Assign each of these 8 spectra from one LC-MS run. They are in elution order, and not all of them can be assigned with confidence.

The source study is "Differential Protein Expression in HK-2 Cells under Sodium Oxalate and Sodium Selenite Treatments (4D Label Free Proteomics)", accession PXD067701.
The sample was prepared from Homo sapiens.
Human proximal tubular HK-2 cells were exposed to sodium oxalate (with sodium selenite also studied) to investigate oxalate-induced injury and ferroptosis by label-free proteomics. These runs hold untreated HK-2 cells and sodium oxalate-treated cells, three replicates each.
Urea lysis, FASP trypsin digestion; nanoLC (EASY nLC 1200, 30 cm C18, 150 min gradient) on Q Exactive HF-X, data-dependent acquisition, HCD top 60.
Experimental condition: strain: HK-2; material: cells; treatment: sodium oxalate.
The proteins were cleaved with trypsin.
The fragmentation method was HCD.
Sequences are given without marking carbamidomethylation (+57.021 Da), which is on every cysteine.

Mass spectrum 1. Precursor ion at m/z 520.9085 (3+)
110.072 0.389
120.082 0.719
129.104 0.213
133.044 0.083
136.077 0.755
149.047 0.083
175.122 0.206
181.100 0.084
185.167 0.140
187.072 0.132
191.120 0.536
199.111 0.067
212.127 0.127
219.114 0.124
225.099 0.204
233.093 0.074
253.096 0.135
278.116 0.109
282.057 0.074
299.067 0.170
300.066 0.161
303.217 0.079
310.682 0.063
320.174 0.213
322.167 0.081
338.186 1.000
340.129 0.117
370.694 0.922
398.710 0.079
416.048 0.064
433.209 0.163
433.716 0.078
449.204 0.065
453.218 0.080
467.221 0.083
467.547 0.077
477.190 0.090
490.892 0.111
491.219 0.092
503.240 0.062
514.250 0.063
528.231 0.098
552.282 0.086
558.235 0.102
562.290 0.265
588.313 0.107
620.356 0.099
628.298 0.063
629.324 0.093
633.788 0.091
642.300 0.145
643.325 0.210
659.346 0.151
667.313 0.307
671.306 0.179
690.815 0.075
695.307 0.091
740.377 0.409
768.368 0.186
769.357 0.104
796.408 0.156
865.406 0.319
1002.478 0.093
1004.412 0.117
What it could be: {"YNCPTEHADLQGR": 0.75}
Peak identities: 136.077: Imm-Y; 110.072: Imm-H; 562.290: y10++; 175.122: y1; 796.408: y7; 659.346: y6; 642.300: y11++; 278.116: b2; 588.313: y5; 633.788: y11-NH3++; 133.044: Imm-C(cam); 398.710: y7++; 690.815: y12-NH3++

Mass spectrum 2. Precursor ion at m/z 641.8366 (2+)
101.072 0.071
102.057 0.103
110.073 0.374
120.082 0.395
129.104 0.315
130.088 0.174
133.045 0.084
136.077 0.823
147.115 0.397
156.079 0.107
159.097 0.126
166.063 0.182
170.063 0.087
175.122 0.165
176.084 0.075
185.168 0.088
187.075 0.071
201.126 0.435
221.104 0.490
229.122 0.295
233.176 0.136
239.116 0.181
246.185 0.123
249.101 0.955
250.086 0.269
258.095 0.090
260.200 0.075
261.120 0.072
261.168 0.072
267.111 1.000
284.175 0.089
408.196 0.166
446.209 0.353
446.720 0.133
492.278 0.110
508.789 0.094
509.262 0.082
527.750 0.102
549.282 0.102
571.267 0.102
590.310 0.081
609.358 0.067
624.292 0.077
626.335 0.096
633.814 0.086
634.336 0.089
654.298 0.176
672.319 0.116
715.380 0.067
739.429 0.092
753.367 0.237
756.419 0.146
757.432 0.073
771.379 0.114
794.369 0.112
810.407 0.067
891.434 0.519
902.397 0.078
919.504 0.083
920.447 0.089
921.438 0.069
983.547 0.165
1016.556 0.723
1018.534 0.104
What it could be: {"EHPYFYTVVK": 0.99}
Mass error: +15.0 ppm
Matched intensity: 51%
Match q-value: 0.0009
Peak identities: 267.111: b2; 249.101: b2-H2O; 136.077: Imm-Y; 1016.556: y8; 201.126: internal TV; 147.115: y1; 120.082: Imm-F; 110.073: Imm-H; 129.104: y1-H2O; 239.116: a2; 130.088: y1-NH3; 408.196: internal PYF; 246.185: y2; 771.379: internal PYFYTV; 102.057: a1; 508.789: y8++; 919.504: y7; 609.358: y5

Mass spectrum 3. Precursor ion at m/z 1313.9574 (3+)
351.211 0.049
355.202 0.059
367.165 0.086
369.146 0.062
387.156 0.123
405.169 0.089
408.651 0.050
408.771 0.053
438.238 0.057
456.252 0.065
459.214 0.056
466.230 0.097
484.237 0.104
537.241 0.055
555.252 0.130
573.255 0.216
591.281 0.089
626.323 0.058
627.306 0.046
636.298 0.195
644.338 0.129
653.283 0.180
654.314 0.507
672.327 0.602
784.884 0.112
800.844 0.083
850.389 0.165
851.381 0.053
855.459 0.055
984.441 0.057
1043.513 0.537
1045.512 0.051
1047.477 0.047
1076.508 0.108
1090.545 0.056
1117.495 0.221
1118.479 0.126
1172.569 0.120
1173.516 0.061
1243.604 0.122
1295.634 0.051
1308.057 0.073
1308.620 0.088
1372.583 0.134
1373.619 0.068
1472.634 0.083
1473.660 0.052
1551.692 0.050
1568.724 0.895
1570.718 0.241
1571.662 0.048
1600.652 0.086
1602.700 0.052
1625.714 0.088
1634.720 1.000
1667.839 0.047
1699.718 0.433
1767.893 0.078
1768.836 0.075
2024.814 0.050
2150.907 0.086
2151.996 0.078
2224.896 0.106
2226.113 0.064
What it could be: {"STSEPAVPPEEAEPHTEPEEQVPVEAEPQNIEDEAK isolated at M+1": 0.40, "STSEPAVPPEEAEPHTEPEEQ(+0.98)VPVEAEPQNIEDEAK": 0.15}
Peak identities for the leading candidate: 1568.724: y14; 672.327: b7; 1043.513: y9; 654.314: b7-H2O; 573.255: b6; 653.283: internal PPEEAE; 555.252: b6-H2O; 387.156: b4-H2O; 1243.604: y11; 1172.569: y10; 784.884: y14++; 405.169: b4; 1625.714: y29-NH3++; 1551.692: y14-NH3; 1667.839: y15

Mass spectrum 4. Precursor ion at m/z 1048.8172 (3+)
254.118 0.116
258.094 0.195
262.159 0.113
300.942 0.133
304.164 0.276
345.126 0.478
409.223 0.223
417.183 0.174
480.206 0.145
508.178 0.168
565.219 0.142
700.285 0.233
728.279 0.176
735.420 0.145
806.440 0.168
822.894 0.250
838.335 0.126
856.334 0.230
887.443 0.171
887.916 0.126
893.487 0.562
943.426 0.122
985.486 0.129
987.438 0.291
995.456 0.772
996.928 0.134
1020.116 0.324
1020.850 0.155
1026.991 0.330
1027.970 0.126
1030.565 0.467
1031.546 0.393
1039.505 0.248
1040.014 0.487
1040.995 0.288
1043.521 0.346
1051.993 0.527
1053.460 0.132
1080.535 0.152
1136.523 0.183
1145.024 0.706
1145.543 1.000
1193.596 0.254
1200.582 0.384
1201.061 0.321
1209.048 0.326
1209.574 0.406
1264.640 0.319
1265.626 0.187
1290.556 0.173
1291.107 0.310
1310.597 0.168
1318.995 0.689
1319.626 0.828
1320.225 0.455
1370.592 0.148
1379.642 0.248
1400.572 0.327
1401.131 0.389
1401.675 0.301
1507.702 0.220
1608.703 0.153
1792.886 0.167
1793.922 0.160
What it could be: {"SPCYGYQWLSEEHQDAYHSANLVFSR": 0.99}
Mass error: +14.8 ppm
Matched intensity: 35%
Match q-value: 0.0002
Peak identities: 995.456: y17++; 1145.024: y19++; 893.487: y8; 1051.993: y18++; 345.126: b3; 1209.048: y20++; 1264.640: y11; 987.438: y24+++; 1193.596: y10; 822.894: y14++; 856.334: b7; 409.223: y3; 1507.702: y13; 1136.523: y19-NH3++; 728.279: b6; 806.440: y7; 508.178: b4; 1310.597: y22-NH3++; 735.420: y6; 565.219: b5; 838.335: b7-H2O; 943.426: y16-NH3++

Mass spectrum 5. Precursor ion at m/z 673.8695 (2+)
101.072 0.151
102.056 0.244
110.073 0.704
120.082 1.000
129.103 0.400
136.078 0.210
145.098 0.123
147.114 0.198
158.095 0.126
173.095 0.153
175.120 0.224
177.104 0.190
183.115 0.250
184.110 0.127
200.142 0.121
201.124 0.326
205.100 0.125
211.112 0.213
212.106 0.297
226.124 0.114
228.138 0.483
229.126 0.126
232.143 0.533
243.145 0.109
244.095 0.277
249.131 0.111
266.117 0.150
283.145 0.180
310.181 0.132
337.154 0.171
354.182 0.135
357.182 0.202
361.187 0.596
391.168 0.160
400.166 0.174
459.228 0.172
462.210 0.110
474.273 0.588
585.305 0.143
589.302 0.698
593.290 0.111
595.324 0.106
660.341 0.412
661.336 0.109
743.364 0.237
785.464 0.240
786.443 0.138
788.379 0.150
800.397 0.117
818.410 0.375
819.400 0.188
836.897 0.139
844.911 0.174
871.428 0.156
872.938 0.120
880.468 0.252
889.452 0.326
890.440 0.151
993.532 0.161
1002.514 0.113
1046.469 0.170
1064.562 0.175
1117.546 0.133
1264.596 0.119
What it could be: {"NPAAIAVDWVYK": 0.85}
Mass error: +15.9 ppm
Matched intensity: 16%
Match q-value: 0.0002
Peak identities: 129.103: y1-H2O; 212.106: b2; 880.468: y7; 136.078: Imm-Y; 147.114: y1; 283.145: b3; 337.154: b4-NH3; 266.117: b3-NH3; 354.182: b4; 310.181: y2; 184.110: a2; 595.324: y4

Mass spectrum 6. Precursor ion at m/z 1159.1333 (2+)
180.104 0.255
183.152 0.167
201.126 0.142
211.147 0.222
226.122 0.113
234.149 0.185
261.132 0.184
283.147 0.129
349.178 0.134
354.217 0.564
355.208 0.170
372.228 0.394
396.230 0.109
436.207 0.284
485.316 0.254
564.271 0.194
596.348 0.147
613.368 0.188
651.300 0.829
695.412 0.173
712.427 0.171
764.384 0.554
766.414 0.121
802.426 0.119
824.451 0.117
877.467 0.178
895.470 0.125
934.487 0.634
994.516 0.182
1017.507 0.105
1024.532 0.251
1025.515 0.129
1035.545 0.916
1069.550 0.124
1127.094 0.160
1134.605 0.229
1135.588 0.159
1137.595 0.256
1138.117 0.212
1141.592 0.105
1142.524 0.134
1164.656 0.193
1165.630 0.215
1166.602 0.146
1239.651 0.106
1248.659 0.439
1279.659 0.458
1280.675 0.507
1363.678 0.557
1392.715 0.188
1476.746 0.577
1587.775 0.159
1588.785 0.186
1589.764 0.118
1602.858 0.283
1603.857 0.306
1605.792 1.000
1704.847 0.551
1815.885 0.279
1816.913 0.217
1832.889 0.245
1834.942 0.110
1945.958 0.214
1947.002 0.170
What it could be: {"VTK(+43.01)LQVELDNVTGLLSQSDSK": 0.90}
Mass error: +15.0 ppm
Matched intensity: 63%
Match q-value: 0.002
Peak identities: 1605.792: y15; 1035.545: y10; 651.300: y6; 934.487: y9; 1476.746: y14; 354.217: b3-H2O; 1363.678: y13; 764.384: y7; 1704.847: y16; 1248.659: y12; 372.228: b3; 436.207: y4; 1815.885: y17-NH3; 485.316: b4; 1832.889: y17; 1134.605: y11; 1165.630: b10-H2O; 564.271: y5; 613.368: b5; 1588.785: y15-NH3; 234.149: y2; 877.467: y8; 695.412: b6-NH3; 712.427: b6; 1587.775: y15-H2O; 596.348: b5-NH3; 1166.602: b10-NH3; 201.126: b2; 349.178: y3; 824.451: b7-NH3; 1017.507: y10-H2O

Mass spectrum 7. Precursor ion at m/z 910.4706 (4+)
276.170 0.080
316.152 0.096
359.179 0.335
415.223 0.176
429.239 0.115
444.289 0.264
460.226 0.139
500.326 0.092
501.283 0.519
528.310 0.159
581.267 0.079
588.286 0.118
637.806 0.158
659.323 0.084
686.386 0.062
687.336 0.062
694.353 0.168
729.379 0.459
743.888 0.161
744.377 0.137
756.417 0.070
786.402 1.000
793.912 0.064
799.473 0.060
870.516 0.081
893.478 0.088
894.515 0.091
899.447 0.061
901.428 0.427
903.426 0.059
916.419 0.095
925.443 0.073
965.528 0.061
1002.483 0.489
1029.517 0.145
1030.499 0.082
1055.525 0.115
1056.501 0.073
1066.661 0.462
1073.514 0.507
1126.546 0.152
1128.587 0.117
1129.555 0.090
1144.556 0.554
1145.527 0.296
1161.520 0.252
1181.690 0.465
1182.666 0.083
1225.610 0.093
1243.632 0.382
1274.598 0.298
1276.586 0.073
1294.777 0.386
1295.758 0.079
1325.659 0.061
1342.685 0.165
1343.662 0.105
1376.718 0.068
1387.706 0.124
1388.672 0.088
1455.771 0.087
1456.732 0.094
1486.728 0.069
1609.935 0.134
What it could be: unidentified

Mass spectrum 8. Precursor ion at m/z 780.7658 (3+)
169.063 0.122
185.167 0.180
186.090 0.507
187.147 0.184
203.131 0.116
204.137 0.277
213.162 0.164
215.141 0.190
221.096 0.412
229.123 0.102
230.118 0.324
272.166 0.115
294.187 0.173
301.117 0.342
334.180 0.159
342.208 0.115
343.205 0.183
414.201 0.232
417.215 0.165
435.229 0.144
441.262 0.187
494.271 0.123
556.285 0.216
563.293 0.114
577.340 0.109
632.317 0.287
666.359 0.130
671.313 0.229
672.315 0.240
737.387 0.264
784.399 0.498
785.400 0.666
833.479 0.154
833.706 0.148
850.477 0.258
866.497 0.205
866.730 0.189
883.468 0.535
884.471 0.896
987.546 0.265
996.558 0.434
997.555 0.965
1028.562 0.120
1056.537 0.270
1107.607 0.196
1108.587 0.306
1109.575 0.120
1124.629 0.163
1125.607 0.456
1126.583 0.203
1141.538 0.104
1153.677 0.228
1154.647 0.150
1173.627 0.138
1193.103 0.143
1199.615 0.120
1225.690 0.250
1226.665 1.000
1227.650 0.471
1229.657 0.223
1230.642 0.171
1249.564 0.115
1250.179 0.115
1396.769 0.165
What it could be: {"EFGLLKPTSARSGLAESSSKFK": 0.25, "LEVGMKNNVKWELNPEIVAR isolated at M+1": 0.15, "LEVGMKNNVKWELN(+0.98)PEIVAR": 0.05}
Peak identities for the leading candidate: 883.468: y8; 666.359: y6-NH3; 203.131: y3-NH3++